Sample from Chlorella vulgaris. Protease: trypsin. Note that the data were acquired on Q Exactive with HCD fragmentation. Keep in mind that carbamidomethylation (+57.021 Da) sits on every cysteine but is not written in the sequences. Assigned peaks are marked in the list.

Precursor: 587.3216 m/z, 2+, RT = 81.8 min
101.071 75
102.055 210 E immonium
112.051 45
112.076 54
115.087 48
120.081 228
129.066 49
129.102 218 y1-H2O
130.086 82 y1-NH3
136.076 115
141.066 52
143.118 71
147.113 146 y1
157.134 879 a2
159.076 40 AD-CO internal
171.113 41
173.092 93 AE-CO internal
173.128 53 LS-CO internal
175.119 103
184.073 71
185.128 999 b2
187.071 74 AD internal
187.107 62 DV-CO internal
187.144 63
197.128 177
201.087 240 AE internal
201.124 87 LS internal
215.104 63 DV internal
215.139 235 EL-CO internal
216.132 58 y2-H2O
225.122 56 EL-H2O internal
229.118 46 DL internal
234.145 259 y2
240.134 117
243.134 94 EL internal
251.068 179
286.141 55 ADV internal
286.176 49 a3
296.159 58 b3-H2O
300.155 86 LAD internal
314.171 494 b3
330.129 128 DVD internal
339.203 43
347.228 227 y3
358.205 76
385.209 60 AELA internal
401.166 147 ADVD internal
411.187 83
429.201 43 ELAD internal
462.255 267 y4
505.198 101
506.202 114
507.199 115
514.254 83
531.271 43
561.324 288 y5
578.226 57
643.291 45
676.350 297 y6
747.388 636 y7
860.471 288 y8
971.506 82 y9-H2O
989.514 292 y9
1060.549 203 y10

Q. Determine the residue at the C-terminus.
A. Lysine, written K.

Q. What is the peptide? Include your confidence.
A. LAELADVDLSK
Chance of being right: 99%
Other contenders: none found

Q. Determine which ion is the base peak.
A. That peak, m/z 185.128, is b2: the first 2 residues (LA), charge 1+.

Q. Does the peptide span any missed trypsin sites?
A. No site was missed.

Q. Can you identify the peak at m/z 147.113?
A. The ion observed at m/z 147.113 is y1. It represents the last residue (K), charge 1+.

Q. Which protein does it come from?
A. phosphoglucomutase (alpha-D-glucose-1,6-bisphosphate-dependent) (D9Q98_001983, A0A9D4TVC9), residues 219 to 229.